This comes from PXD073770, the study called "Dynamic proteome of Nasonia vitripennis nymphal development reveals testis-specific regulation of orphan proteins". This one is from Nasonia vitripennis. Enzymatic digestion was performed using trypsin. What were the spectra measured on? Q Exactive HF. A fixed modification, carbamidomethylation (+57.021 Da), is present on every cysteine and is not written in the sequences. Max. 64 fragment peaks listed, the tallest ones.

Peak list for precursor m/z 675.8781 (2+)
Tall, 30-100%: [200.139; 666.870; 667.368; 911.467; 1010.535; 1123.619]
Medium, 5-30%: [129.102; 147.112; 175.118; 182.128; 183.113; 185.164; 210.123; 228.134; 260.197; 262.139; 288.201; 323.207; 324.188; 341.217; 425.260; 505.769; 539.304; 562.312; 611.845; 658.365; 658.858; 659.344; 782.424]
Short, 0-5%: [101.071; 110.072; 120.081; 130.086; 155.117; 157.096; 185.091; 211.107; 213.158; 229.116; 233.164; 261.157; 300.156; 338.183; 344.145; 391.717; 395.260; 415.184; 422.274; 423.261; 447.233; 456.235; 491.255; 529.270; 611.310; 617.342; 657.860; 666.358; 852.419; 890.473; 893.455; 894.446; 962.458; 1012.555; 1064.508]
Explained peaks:
mz,ion
101.071,a1
110.072,immonium H
175.118,y1
185.164,int(VL-CO)
200.139,a2
210.123,b2-H2O
211.107,b2-NH3
213.158,int(VL)
228.134,b2
229.116,int(VE)
288.201,y2
323.207,b3-H2O
324.188,b3-NH3
341.217,b3
344.145,int(VED)
391.717,y6 2+
422.274,b4-H2O
423.261,b4-NH3
425.260,y3
447.233,y7-H2O 2+
456.235,y7 2+
505.769,y8 2+
539.304,y4
562.312,y9 2+
611.845,y10 2+
666.870,precursor-H2O 2+
667.368,precursor-NH3 2+
782.424,y6
893.455,y7-H2O
894.446,y7-NH3
911.467,y7
1010.535,y8
1123.619,y9
Proposed peptide: QVLVEDKNHIR
Estimated confidence: 99%
Chemical formula: C58H99N19O18 | Monoisotopic mass: 1349.7415 Da | Precursor error: +0.1 ppm | Explained intensity: 78% | Bonds covered: 9 of 10 | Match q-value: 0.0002 | From protein: Obg-like ATPase 1 (A0A7M7LS78) | Observed mass: 1349.742 Da